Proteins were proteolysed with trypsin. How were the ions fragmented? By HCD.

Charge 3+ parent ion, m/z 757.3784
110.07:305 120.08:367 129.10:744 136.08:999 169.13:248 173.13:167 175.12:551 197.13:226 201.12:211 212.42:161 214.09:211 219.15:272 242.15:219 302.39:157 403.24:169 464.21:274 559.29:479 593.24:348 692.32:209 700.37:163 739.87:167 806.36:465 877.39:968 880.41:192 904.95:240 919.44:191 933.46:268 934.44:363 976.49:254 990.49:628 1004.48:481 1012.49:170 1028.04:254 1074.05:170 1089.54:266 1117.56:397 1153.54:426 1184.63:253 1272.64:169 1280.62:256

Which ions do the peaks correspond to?
120.08 = immonium F, 136.08 = immonium Y, 175.12 = y1, 403.24 = b3, 464.21 = y4, 559.29 = b10²⁺, 593.24 = y5, 692.32 = y6, 806.36 = y7, 877.39 = y8, 934.44 = y17²⁺, 976.49 = a9, 990.49 = y9, 1004.48 = b9, 1117.56 = b10, 1153.54 = y10, 1280.62 = b11

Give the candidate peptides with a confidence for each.
RFVSQTNGNLYIANVESSDR, probability 0.99

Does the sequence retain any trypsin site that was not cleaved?
1 (after R1).

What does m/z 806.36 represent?
It is y7 at m/z 806.36: the last 7 residues (NVESSDR), charge 1+.

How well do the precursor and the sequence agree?
By calculation the m/z is 757.3769, which means an error of +2.0 ppm.

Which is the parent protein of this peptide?
Contactin-1 (Cntn1, P12960, Mus musculus), residues 187 to 206; number of other genes with the same peptide: 1.